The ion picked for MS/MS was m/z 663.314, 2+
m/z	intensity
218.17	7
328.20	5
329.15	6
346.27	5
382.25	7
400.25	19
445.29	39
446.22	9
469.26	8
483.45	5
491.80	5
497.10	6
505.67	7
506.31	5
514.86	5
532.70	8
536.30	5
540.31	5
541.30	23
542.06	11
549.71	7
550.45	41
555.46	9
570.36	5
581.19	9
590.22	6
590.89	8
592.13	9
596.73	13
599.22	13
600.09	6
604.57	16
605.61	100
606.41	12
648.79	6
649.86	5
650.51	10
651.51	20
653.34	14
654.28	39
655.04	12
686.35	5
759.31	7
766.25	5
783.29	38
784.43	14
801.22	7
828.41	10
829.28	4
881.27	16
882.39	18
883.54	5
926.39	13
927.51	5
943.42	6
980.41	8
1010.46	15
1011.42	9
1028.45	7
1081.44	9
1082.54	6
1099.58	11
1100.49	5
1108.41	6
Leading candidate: RKDS[+79.9663]AQDVQAK (0.99)
Calculated mass: 1324.6136 Da
Organism: Mus musculus
Precursor neutral mass: 1324.613 Da
Residues the ladder does not order: R1-D3, A5-Q6, A10-K11
Fragment annotation: 218.17 [y2] | 328.20 [y3-H2O] | 329.15 [y3-NH3] | 346.27 [y3] | 382.25 [b3-H2O] | 400.25 [b3] | 445.29 [y4] | 446.22 [y4 M+1] | 469.26 [b4-H3PO4] | 536.30 [y10-H3PO4^2] | 540.31 [b5-H3PO4] | 541.30 [b10-H3PO4^2] | 654.28 [p-H2O^2] | 759.31 [y7] | 766.25 [b6] | 783.29 [b7-H3PO4] | 784.43 [b7-H3PO4 M+1] | 828.41 [y8-H3PO4] | 829.28 [y8-H3PO4 M+1] | 881.27 [b7] | 882.39 [b8-H3PO4] | 883.54 [b8-H3PO4 M+1] | 926.39 [y8] | 927.51 [y8 M+1] | 943.42 [y9-H3PO4] | 980.41 [b8] | 1010.46 [b9-H3PO4] | 1011.42 [b9-H3PO4 M+1] | 1081.44 [b10-H3PO4] | 1082.54 [b10-H3PO4 M+1] | 1108.41 [b9]

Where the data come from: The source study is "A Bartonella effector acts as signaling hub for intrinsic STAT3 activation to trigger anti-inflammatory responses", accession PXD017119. The sample material stems from Mus musculus. Sample conditions: strain: JAWS II; extract: TiO2 phosphopeptide enrichment. Spectrometer: LTQ Orbitrap Elite. Low-resolution MS/MS; allow 0.5 m/z on fragment masses.